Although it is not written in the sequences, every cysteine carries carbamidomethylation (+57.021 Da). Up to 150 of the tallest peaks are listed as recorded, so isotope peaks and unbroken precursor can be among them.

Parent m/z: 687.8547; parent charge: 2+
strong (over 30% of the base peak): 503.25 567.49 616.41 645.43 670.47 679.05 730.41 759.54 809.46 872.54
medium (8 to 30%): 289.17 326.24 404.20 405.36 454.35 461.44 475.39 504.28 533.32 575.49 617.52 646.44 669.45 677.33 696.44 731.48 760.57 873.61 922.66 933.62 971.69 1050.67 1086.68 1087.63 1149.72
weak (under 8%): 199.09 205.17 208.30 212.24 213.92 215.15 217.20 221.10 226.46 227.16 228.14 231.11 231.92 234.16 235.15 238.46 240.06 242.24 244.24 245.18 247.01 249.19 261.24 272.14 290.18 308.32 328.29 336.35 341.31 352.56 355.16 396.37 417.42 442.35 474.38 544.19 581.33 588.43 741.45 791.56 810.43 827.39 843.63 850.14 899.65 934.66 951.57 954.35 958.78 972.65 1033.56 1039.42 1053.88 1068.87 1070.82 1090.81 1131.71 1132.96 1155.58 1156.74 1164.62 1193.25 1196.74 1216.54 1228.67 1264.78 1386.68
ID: (+26)-YVDVLNPSGTQR (0.90)
Calculated monoisotopic mass: 1373.6939 Da
Precursor error: +0.7 ppm
Explained intensity: 62%
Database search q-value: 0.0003
Protein: Protein transport protein Sec16A (SEC16A, O15027)
Observed mass: 1373.695 Da
Residues the ladder does not order: Y1-V2, G9-R12
What each peak is: 645.43 y6, 759.54 y7, 503.25 b4, 809.46 b7-18, 616.41 b5, 730.41 b6, 872.54 y8, 679.05 prec-18(2+), 1086.68 y10, 760.57 y7 M+1, 404.20 b3 or y3, 646.44 y6 M+1, 475.39 a4, 1087.63 y10 M+1, 289.17 b2, 504.28 b4 M+1, 873.61 y8 M+1, 617.52 b5 M+1, 971.69 y9, 461.44 y4, 731.48 b6 M+1, 588.43 a5, 741.45 y7-18, 261.24 a2, 827.39 b7, 272.14 b2-17, 972.65 y9 M+1

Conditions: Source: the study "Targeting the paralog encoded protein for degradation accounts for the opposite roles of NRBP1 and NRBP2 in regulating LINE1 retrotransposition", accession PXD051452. The sample derives from Homo sapiens. Sample conditions: strain: MCF-7; material: cells; extract: immunoprecipitate, in-gel trypsin digest. The protein sample was treated with trypsin for digestion. MS2 resolution: low (0.5 m/z tolerance).